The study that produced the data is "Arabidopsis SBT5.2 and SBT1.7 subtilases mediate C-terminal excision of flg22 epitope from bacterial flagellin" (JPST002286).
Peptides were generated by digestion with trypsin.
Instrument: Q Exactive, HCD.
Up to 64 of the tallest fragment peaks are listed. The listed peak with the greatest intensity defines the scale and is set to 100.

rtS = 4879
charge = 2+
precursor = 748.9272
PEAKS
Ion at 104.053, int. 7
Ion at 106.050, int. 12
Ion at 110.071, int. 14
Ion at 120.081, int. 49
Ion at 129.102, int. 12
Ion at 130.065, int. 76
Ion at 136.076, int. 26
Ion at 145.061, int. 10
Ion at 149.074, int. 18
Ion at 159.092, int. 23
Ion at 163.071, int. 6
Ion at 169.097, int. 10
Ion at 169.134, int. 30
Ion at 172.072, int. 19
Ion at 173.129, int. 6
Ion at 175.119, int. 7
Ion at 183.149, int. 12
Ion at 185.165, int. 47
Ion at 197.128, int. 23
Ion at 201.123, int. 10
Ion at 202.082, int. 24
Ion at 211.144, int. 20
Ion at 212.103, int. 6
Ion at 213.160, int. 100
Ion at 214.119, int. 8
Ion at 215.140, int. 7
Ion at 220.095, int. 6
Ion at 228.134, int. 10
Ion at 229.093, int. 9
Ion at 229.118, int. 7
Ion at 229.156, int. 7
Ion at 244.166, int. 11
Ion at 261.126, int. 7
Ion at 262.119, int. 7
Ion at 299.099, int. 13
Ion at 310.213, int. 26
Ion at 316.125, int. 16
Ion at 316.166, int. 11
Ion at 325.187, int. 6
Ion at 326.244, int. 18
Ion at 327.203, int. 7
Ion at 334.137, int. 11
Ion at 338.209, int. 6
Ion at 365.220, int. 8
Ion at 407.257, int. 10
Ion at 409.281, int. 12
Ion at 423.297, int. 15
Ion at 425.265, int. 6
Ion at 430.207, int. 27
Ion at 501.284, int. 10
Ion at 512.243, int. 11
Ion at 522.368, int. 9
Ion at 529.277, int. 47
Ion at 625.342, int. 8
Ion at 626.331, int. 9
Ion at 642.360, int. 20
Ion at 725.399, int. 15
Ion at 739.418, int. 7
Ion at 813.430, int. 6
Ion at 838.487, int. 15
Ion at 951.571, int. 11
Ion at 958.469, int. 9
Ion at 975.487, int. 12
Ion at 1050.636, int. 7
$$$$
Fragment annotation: 213.160 b2 | 120.081 F immonium | 185.165 a2 | 529.277 int PAFNV | 430.207 int PAFN | 310.213 int VLP | 202.082 y3-H2O | 642.360 int PAFNVI | 326.244 b3 | 316.125 y4-H2O | 423.297 b4 | 409.281 int VLPV | 975.487 y10 | 106.050 y1 | 316.166 int PAF | 334.137 y4 | 951.571 b9 | 145.061 y2-H2O | 229.093 int NGG | 626.331 int PVPAFN | 522.368 b5 | 958.469 y10-NH3 | 365.220 int PVPA | 1050.636 b10 | 327.203 int NVI | 163.071 y2 | 220.095 y3
Top candidate: IVLPVPAFNVINGGS (confidence 50%) / LVLPVPAFNVINGGS (confidence 50%)
The sequence fits with Ile and with Leu.
Precursor neutral mass: 1495.840 Da